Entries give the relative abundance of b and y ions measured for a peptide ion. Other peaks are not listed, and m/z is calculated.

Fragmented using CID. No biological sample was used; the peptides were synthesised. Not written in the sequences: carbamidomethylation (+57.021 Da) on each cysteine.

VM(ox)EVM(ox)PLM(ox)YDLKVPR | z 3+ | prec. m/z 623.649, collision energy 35
• 175.1190 — 1 y_1
• 186.1237 — 1 y_3^2
• 247.1111 — 14 b_2
• 250.1712 — 1 y_4^2
• 272.1717 — 8 y_2
• 306.7132 — 6 y_5^2
• 364.2267 — 3 y_6^2
• 371.2401 — 12 y_3
• 376.1537 — 17 b_3
• 445.7584 — 2 y_7^2
• 475.2221 — 10 b_4
• 499.3351 — 4 y_4
• 519.2761 — 10 y_8^2
• 612.4191 — 42 y_5
• 697.8622 — 57 y_11^2
• 719.3102 — 1 b_6
• 727.4461 — 7 y_6
• 747.3964 — 36 y_12^2
• 799.3873 — 6 b_13^2
• 811.9177 — 100 y_13^2
• 832.3943 — 13 b_7
• 847.9138 — 3 b_14^2
• 885.4354 — 20 y_14^2
• 890.5094 — 4 y_7
• 979.4297 — 2 b_8
• 1037.5448 — 4 y_8
• 1150.6289 — 1 y_9
• 1247.6816 — 2 y_10
• 1257.5200 — 2 b_10
• 1370.6040 — 2 b_11
• 1394.7170 — 1 y_11

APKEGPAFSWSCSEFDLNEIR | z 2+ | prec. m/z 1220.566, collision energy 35
• 417.2456 — 5 y_3
• 426.2347 — 13 b_4
• 483.2562 — 9 b_5
• 531.2885 — 12 y_4
• 536.2665 — 1 b_10^2
• 580.3090 — 3 b_6
• 641.7902 — 1 y_10^2
• 644.3726 — 100 y_5
• 651.3461 — 7 b_7
• 659.7979 — 1 b_12^2
• 685.3063 — 1 y_11^2
• 759.3995 — 24 y_6
• 767.8352 — 1 b_14^2
• 798.4145 — 26 b_8
• 885.4465 — 18 b_9
• 895.3961 — 1 y_14^2
• 906.4680 — 41 y_7
• 930.9147 — 1 y_15^2
• 955.4249 — 1 b_17^2
• 979.4411 — 6 y_16^2
• 1007.9518 — 22 y_17^2
• 1012.4464 — 3 b_18^2
• 1035.5105 — 14 y_8
• 1071.5258 — 27 b_10
• 1072.4731 — 33 y_18^2
• 1076.9677 — 1 b_19^2
• 1122.5426 — 32 y_9
• 1133.5096 — 3 b_20^2
• 1158.5579 — 13 b_11
• 1185.0470 — 35 y_20^2
• 1282.5732 — 33 y_10
• 1318.5885 — 10 b_12
• 1369.6052 — 85 y_11
• 1405.6205 — 6 b_13
• 1534.6631 — 21 b_14
• 1555.6846 — 58 y_12
• 1642.7166 — 96 y_13
• 1681.7316 — 13 b_15
• 1789.7850 — 33 y_14
• 1796.7584 — 65 b_16
• 1860.8221 — 6 y_15
• 1909.8425 — 8 b_17
• 1957.8749 — 31 y_16

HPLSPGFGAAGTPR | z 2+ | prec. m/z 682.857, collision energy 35
• 235.1190 — 62 b_2
• 272.1717 — 4 y_2
• 315.1719 — 3 y_7^2
• 348.2030 — 4 b_3
• 368.6925 — 1 b_7^2
• 373.2194 — 1 y_3
• 388.7061 — 2 y_8^2
• 397.2032 — 1 b_8^2
• 417.2169 — 12 y_9^2
• 430.2408 — 6 y_4
• 432.7218 — 1 b_9^2
• 435.2350 — 9 b_4
• 465.7432 — 9 y_10^2
• 501.2780 — 3 y_5
• 532.2878 — 1 b_5
• 547.2749 — 2 b_12^2
• 565.8013 — 1 y_12^2
• 572.3151 — 7 y_6
• 589.3093 — 9 b_6
• 595.8013 — 6 b_13^2
• 614.3276 — 85 y_13^2
• 629.3365 — 15 y_7
• 736.3777 — 4 b_7
• 776.4050 — 4 y_8
• 793.3992 — 2 b_8
• 833.4265 — 3 y_9
• 864.4363 — 1 b_9
• 930.4792 — 42 y_10
• 935.4734 — 4 b_10
• 992.4948 — 3 b_11
• 1017.5112 — 50 y_11
• 1093.5425 — 3 b_12
• 1130.5953 — 100 y_12
• 1227.6481 — 8 y_13

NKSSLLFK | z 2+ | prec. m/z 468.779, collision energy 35
• 147.1128 — 4 y_1
• 209.1082 — 20 b_4^2
• 243.1452 — 9 b_2
• 294.1812 — 10 y_2
• 304.1943 — 1 y_5^2
• 322.1923 — 1 b_6^2
• 330.1772 — 4 b_3
• 347.7103 — 1 y_6^2
• 395.7265 — 1 b_7^2
• 407.2653 — 4 y_3
• 411.7578 — 19 y_7^2
• 417.2092 — 33 b_4
• 520.3494 — 2 y_4
• 530.2933 — 3 b_5
• 607.3813 — 18 y_5
• 643.3774 — 7 b_6
• 694.4134 — 100 y_6
• 790.4457 — 9 b_7
• 822.5084 — 1 y_7

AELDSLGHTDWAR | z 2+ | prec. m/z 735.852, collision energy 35
• 246.1561 — 4 y_2
• 314.1711 — 3 b_3
• 393.1881 — 3 y_6^2
• 412.2009 — 3 b_8^2
• 421.6988 — 2 y_7^2
• 429.1980 — 6 b_4
• 432.2354 — 44 y_3
• 478.2408 — 30 y_8^2
• 516.2300 — 7 b_5
• 520.2382 — 1 b_10^2
• 521.7569 — 21 y_9^2
• 547.2623 — 15 y_4
• 579.2703 — 18 y_10^2
• 613.2778 — 3 b_11^2
• 629.3141 — 10 b_6
• 635.8124 — 71 y_11^2
• 648.3100 — 37 y_5
• 686.3356 — 6 b_7
• 700.3337 — 13 y_12^2
• 785.3689 — 36 y_6
• 823.3945 — 19 b_8
• 842.3904 — 100 y_7
• 924.4421 — 9 b_9
• 955.4744 — 22 y_8
• 1039.4691 — 37 b_10
• 1042.5065 — 24 y_9
• 1157.5334 — 13 y_10
• 1225.5483 — 4 b_11
• 1270.6174 — 4 y_11
• 1296.5854 — 7 b_12

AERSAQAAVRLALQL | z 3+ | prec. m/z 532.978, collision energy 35
• 201.0870 — 1 b_2
• 258.1323 — 1 b_5^2
• 260.1605 — 7 y_2
• 322.1616 — 1 b_6^2
• 357.1881 — 3 b_3
• 357.2371 — 3 y_6^2
• 357.6801 — 3 b_7^2
• 373.2445 — 19 y_3
• 393.1987 — 4 b_8^2
• 406.7713 — 1 y_7^2
• 442.7329 — 3 b_9^2
• 444.2201 — 1 b_4
• 444.2816 — 1 y_4
• 477.8084 — 1 y_9^2
• 515.2573 — 1 b_5
• 520.7834 — 5 b_10^2
• 557.3657 — 2 y_5
• 577.3254 — 7 b_11^2
• 577.3562 — 7 y_11^2
• 612.8440 — 69 b_12^2
• 620.8723 — 1 y_12^2
• 643.3158 — 1 b_6
• 669.3860 — 50 b_13^2
• 713.4669 — 2 y_6
• 714.3529 — 1 b_7
• 733.4153 — 100 b_14^2
• 763.4441 — 1 y_14^2
• 785.3900 — 1 b_8
• 812.5353 — 2 y_7
• 883.5724 — 1 y_8
• 884.4584 — 1 b_9
• 954.6095 — 1 y_9
• 1153.6437 — 1 b_11
• 1153.7052 — 1 y_11
• 1337.7648 — 1 b_13

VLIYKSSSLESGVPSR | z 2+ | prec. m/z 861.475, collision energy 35
• 262.1510 — 1 y_2
• 326.2438 — 7 b_3
• 359.2037 — 33 y_3
• 458.2722 — 12 y_4
• 466.2458 — 2 y_9^2
• 489.3072 — 5 b_4
• 515.2936 — 7 y_5
• 553.2778 — 2 y_11^2
• 560.8160 — 4 b_10^2
• 602.3256 — 27 y_6
• 604.3321 — 2 b_11^2
• 617.3253 — 18 y_12^2
• 617.4021 — 18 b_5
• 632.8428 — 10 b_12^2
• 698.8570 — 23 y_13^2
• 704.4341 — 20 b_6
• 731.3682 — 31 y_7
• 755.3990 — 41 y_14^2
• 774.4194 — 6 b_15^2
• 791.4662 — 11 b_7
• 811.9410 — 19 y_15^2
• 844.4523 — 54 y_8
• 878.4982 — 4 b_8
• 931.4843 — 11 y_9
• 991.5823 — 3 b_9
• 1018.5164 — 33 y_10
• 1105.5483 — 100 y_11
• 1120.6249 — 9 b_10
• 1207.6569 — 11 b_11
• 1233.6433 — 26 y_12
• 1264.6783 — 8 b_12
• 1363.7467 — 29 b_13
• 1396.7067 — 18 y_13
• 1460.7996 — 3 b_14
• 1509.7908 — 5 y_14
• 1547.8315 — 7 b_15

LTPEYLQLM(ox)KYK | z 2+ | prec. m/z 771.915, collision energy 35
• 310.1761 — 2 y_2
• 312.1918 — 1 b_3
• 438.2711 — 1 y_3
• 441.2344 — 1 b_4
• 470.2702 — 1 y_7^2
• 551.8019 — 1 y_8^2
• 585.3065 — 1 y_4
• 604.2977 — 1 b_5
• 616.3232 — 1 y_9^2
• 617.3311 — 1 b_10^2
• 664.8496 — 100 y_10^2
• 698.3906 — 2 y_5
• 715.3734 — 6 y_11^2
• 717.3818 — 1 b_6
• 826.4492 — 2 y_6
• 845.4404 — 1 b_7
• 939.5332 — 4 y_7
• 958.5244 — 1 b_8
• 1102.5966 — 3 y_8
• 1105.5598 — 1 b_9
• 1231.6392 — 1 y_9
• 1233.6548 — 2 b_10
• 1328.6919 — 6 y_10
• 1396.7181 — 2 b_11

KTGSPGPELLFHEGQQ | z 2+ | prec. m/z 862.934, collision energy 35
• 275.1350 — 1 y_2
• 287.1714 — 1 b_3
• 332.1565 — 1 y_3
• 374.2034 — 5 b_4
• 377.6901 — 1 b_8^2
• 434.2322 — 1 b_9^2
• 461.1991 — 4 y_4
• 471.2562 — 2 b_5
• 486.2509 — 1 y_8^2
• 528.2776 — 3 b_6
• 564.3084 — 1 b_11^2
• 598.2579 — 25 y_5
• 599.2986 — 9 y_10^2
• 625.3304 — 2 b_7
• 632.8379 — 6 b_12^2
• 676.3357 — 22 y_12^2
• 697.3591 — 24 b_13^2
• 719.8517 — 4 y_13^2
• 725.8699 — 10 b_14^2
• 745.3264 — 26 y_6
• 748.3624 — 5 y_14^2
• 754.3730 — 10 b_8
• 789.8992 — 100 b_15^2
• 798.8863 — 22 y_15^2
• 867.4570 — 3 b_9
• 971.4945 — 8 y_8
• 980.5411 — 23 b_10
• 1100.5371 — 2 y_9
• 1127.6095 — 27 b_11
• 1197.5898 — 9 y_10
• 1254.6113 — 6 y_11
• 1264.6685 — 22 b_12
• 1351.6641 — 39 y_12
• 1393.7111 — 10 b_13
• 1438.6962 — 1 y_13
• 1450.7325 — 6 b_14
• 1495.7175 — 5 y_14
• 1578.7911 — 3 b_15
• 1596.7653 — 4 y_15

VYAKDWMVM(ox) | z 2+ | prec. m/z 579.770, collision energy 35
• 166.0532 — 9 y_1
• 231.6392 — 1 b_4^2
• 263.1390 — 27 b_2
• 265.1216 — 27 y_2
• 289.1526 — 1 b_5^2
• 334.1761 — 7 b_3
• 396.1621 — 13 y_3
• 413.1853 — 1 y_6^2
• 447.7126 — 2 b_7^2
• 448.7039 — 2 y_7^2
• 462.2711 — 6 b_4
• 497.2468 — 4 b_8^2
• 530.2355 — 11 y_8^2
• 697.2684 — 6 y_5
• 763.3774 — 12 b_6
• 825.3633 — 15 y_6
• 894.4178 — 42 b_7
• 896.4005 — 100 y_7
• 993.4863 — 95 b_8
• 1059.4637 — 4 y_8

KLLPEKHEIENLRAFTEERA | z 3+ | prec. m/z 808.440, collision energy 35
• 242.1863 — 1 b_2
• 246.1561 — 1 y_2
• 291.1865 — 1 b_5^2
• 355.2340 — 5 b_6^2
• 355.2704 — 5 b_3
• 375.1987 — 6 y_3
• 412.2009 — 1 y_7^2
• 452.3231 — 1 b_4
• 488.2847 — 1 b_8^2
• 490.2514 — 1 y_8^2
• 504.2412 — 1 y_4
• 546.7935 — 1 y_9^2
• 581.3657 — 1 b_5
• 603.8149 — 3 y_10^2
• 605.2889 — 1 y_5
• 609.3481 — 1 b_10^2
• 666.3695 — 1 b_11^2
• 668.3362 — 2 y_11^2
• 709.4607 — 3 b_6
• 722.9116 — 1 b_12^2
• 724.8782 — 7 y_12^2
• 752.3574 — 1 y_6
• 789.3995 — 5 y_13^2
• 823.3945 — 2 y_7
• 836.4807 — 1 b_14^2
• 846.5196 — 1 b_7
• 857.9290 — 20 y_14^2
• 910.0149 — 1 b_15^2
• 921.9765 — 11 y_15^2
• 960.5387 — 1 b_16^2
• 975.5622 — 2 b_8
• 979.4955 — 1 y_8
• 986.4978 — 3 y_16^2
• 1025.0601 — 18 b_17^2
• 1035.0242 — 100 y_17^2
• 1088.6462 — 1 b_9
• 1089.5813 — 4 b_18^2
• 1091.5662 — 15 y_18^2
• 1092.5796 — 8 y_9
• 1148.1083 — 6 y_19^2
• 1167.6318 — 1 b_19^2
• 1206.6226 — 1 y_10
• 1217.6888 — 2 b_10
• 1331.7318 — 1 b_11
• 1335.6652 — 1 y_11
• 1444.8158 — 1 b_12
• 1448.7493 — 1 y_12
• 1577.7919 — 1 y_13
• 1714.8507 — 1 y_14
• 1842.9457 — 1 y_15

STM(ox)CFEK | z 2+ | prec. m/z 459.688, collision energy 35
• 147.1128 — 15 y_1
• 189.0870 — 26 b_2
• 276.1554 — 12 y_2
• 292.1309 — 3 y_4^2
• 336.1224 — 5 b_3
• 365.6486 — 32 y_5^2
• 416.1724 — 29 y_6^2
• 423.2238 — 29 y_3
• 496.1530 — 4 b_4
• 583.2545 — 37 y_4
• 643.2214 — 11 b_5
• 730.2899 — 100 y_5
• 772.2640 — 24 b_6
• 831.3375 — 2 y_6

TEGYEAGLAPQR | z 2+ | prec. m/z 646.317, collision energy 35
• 231.0975 — 8 b_2
• 288.1190 — 7 b_3
• 303.1775 — 1 y_2
• 321.1901 — 1 y_6^2
• 356.7086 — 1 y_7^2
• 400.2303 — 100 y_3
• 421.2299 — 2 y_8^2
• 451.1823 — 8 b_4
• 471.2674 — 95 y_4
• 502.7616 — 1 y_9^2
• 531.2723 — 5 y_10^2
• 580.2249 — 13 b_5
• 584.3515 — 14 y_5
• 595.7936 — 1 y_11^2
• 641.3729 — 10 y_6
• 651.2620 — 5 b_6
• 708.2835 — 4 b_7
• 712.4100 — 45 y_7
• 821.3676 — 36 b_8
• 841.4526 — 36 y_8
• 892.4047 — 43 b_9
• 989.4575 — 1 b_10
• 1004.5160 — 6 y_9
• 1061.5375 — 33 y_10
• 1117.5160 — 3 b_11
• 1190.5801 — 1 y_11